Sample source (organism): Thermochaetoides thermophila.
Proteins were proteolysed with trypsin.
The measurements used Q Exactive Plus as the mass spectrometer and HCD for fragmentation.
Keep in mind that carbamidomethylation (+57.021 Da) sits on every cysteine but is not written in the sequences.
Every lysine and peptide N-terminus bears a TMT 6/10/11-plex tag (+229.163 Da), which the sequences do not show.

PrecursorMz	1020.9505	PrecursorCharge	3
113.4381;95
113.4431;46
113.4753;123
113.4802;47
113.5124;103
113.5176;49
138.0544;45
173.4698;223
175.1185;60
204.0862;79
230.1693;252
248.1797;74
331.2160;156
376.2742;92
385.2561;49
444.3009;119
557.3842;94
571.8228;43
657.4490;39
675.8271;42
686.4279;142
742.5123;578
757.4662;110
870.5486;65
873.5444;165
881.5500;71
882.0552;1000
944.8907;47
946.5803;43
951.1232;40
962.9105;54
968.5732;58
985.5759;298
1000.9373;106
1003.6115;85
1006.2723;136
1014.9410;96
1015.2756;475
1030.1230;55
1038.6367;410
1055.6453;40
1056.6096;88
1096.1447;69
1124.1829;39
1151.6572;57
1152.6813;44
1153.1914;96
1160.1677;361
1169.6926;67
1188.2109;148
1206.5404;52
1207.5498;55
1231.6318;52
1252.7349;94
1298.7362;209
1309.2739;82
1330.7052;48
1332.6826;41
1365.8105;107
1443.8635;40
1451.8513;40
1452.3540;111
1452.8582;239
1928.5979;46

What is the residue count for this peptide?
21 amino acid residues.

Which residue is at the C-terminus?
Arginine, i.e. R.

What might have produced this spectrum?
TLLEAIDAIEPPKRPTDKPLR
Match confidence: 0.99

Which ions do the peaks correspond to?
| m/z | ion |
|---|---|
| 175.1185 | y1 |
| 230.1693 | intact tag |
| 331.2160 | b1 |
| 385.2561 | y3 |
| 444.3009 | b2 |
| 557.3842 | b3 |
| 686.4279 | b4 |
| 742.5123 | y4 |
| 757.4662 | b5 |
| 870.5486 | b6 |
| 873.5444 | y11-NH3++ |
| 882.0552 | y11++ |
| 946.5803 | y12++ |
| 985.5759 | b7 |
| 1003.6115 | b14++ |
| 1014.9410 | precursor-H2O+++ |
| 1015.2756 | precursor-NH3+++ |
| 1030.1230 | y14-NH3++ |
| 1038.6367 | y14++ |
| 1055.6453 | y7 |
| 1056.6096 | b8 |
| 1096.1447 | y15++ |
| 1151.6572 | b17-NH3++ |
| 1152.6813 | y16++ |
| 1153.1914 | y16++ 13C |
| 1160.1677 | b17++ |
| 1169.6926 | b9 |
| 1188.2109 | y17++ |
| 1252.7349 | y18++ |
| 1298.7362 | b10 |
| 1309.2739 | y19++ |
| 1365.8105 | y20++ |
| 1443.8635 | b20++ |

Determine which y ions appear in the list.
y1, y3, y4, y7, y11, y12, y14, y15, y16, y17, y18, y19 and y20.

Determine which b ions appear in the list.
b1, b2, b3, b4, b5, b6, b7, b8, b9, b10, b14, b17 and b20.

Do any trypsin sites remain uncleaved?
The missed-cleavage count is 1, with no cut after K13.

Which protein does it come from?
Elongation factor 1-alpha (CTHT_0012210, G0S136, Chaetomium thermophilum), residues 226 to 246.